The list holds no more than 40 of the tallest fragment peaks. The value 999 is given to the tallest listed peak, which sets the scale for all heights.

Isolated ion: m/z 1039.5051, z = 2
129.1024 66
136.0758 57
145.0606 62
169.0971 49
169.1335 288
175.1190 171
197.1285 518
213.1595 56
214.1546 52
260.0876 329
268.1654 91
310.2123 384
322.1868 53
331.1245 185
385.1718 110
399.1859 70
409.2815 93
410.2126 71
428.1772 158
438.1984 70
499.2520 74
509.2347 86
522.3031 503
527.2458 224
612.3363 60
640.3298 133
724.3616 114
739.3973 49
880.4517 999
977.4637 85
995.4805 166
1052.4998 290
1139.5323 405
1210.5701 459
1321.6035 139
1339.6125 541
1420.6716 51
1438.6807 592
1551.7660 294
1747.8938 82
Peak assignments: 175.1190 -> y1+ | 322.1868 -> y2+ | 522.3031 -> y4+ | 724.3616 -> y6+ | 880.4517 -> y8+ | 995.4805 -> y9+ | 1052.4998 -> y10+ | 1139.5323 -> y11+ | 1210.5701 -> y12+ | 1339.6125 -> y13+ | 1438.6807 -> y14+ | 1551.7660 -> y15+ | 1747.8938 -> y17+ | 145.0606 -> b2+ | 260.0876 -> b3+ | 331.1245 -> b4+ | 428.1772 -> b5+ | 527.2458 -> b6+ | 640.3298 -> b7+ | 739.3973 -> b8+ | 977.4637 -> y9-H2O+ | 1321.6035 -> y13-H2O+ | 1420.6716 -> y14-H2O+ | 509.2347 -> b6-H2O+ | 499.2520 -> a6+ | 612.3363 -> a7+ | 169.0971 -> int. AP | 169.1335 -> int. PV-CO | 197.1285 -> int. PV | 213.1595 -> int. VI | 268.1654 -> int. APV | 310.2123 -> int. PVI | 409.2815 -> int. PVIV
Sequence: SGDAPVIVEASGN[Deamidated]GVSDSLFR
Match probability: 0.99
Mods: deamidation on N13 | Elemental formula: C88H140N24O34 | Theoretical neutral mass: 2076.9964 Da | Intensity explained: 94% | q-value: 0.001 | Order not fixed by the main ion series: S1-G2, G14-V15, S16-D17, S18-L19

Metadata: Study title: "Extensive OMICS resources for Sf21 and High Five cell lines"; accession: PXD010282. Species in the dataset: Spodoptera frugiperda and Trichoplusia ni. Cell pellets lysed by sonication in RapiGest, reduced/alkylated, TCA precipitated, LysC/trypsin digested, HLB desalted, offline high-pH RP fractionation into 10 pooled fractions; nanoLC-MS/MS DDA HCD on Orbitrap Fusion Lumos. Experimental condition: strain: Sf21; material: cells; extract: tryptic peptides, high pH reversed-phase prefractionated; method: MaxQuant Andromeda peak list, HCD FTMS. Digested with trypsin. Processing: isotope clusters collapsed and converted to charge 1; other peaks left as measured.